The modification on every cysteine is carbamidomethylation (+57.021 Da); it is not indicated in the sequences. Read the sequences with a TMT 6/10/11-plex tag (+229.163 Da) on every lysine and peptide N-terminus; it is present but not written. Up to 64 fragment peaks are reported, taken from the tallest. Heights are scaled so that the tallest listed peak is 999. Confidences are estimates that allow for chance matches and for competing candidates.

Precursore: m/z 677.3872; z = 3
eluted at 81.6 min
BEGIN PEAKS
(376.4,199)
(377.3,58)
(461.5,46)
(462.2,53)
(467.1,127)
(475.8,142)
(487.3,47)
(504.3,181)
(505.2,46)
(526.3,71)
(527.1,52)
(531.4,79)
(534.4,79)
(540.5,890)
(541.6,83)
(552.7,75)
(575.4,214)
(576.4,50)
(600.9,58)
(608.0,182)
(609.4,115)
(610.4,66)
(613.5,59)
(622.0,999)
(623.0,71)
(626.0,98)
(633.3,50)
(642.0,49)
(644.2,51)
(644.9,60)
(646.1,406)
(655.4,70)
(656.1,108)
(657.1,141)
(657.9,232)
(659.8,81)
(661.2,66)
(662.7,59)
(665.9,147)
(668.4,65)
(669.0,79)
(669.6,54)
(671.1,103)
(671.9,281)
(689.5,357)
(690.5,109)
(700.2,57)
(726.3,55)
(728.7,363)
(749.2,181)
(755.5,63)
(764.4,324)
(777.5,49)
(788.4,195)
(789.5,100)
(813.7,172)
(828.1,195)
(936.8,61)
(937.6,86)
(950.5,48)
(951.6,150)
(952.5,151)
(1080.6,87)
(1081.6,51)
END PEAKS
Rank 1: ALLQASHEYVNAQK
Certainty: 99%
Modified residues: only the fixed ones
Chemical formula: C85[13C]8H150N22[15N]2O26
Theoretical neutral mass: 2029.1362 Da
Error: +1.7 ppm
Intensity explained: 50%
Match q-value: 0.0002
Measured neutral mass: 2029.140 Da
Peaks accounted for:
mz,ion
376.4,y1 +K
504.3,y2 +Q
575.4,y3 +A
689.5,y4 +N
951.6,y6 +YV
1080.6,y7 +E
609.4,y8^2 +H
655.4,b4
813.7,b6 +AS
950.5,b7 +H
475.8,b7^2
540.5,b8^2 +E
622.0,b9^2 +Y
728.7,b11^2 +VN
828.1,b13^2 +AQ
487.3,y2-NH3
377.3,y1+i
505.2,y2+i
576.4,y3+i
690.5,y4+i
1081.6,y7+i

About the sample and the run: Source species: Paratrimastix pyriformis. Recorded for this sample: material: cells; tmt channels: differential centrifugation subcellular fractions (LOPIT). Enzyme used for proteolysis: trypsin. The mass spectrometer used was Orbitrap Fusion, with CID as the fragmentation method. Fragment m/z values are accurate only to about 0.5.